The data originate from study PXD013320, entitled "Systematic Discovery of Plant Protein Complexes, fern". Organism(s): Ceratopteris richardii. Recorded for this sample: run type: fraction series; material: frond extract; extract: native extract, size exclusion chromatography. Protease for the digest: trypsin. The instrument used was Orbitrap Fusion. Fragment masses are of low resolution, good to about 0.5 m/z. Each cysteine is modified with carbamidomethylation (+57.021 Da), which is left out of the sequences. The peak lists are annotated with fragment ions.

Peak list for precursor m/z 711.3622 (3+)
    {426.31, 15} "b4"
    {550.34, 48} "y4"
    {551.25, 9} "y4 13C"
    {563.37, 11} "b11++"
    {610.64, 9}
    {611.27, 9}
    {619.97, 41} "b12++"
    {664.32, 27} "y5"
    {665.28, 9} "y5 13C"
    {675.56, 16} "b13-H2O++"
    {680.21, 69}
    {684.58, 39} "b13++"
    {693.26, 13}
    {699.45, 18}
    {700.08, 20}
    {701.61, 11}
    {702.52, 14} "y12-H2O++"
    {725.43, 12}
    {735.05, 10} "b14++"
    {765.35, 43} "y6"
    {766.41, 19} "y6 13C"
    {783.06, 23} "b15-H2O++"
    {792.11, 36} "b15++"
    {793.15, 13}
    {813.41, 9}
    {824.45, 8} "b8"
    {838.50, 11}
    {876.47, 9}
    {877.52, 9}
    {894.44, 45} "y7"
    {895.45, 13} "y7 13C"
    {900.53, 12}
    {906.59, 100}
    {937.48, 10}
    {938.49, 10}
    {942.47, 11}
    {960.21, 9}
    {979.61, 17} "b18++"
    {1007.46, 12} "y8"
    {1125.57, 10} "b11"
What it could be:
1) KPTVPSTIGDELETNPFMR (99%)
PTMs: none
Precursor mass error: +1.3 ppm
Intensity explained: 56%
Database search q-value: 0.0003
Protein: hydroxyacylglutathione hydrolase (KP509_19G014400, A0A8T2SK76)
Protein's organism: Ceratopteris richardii
Neutral mass: 2131.065 Da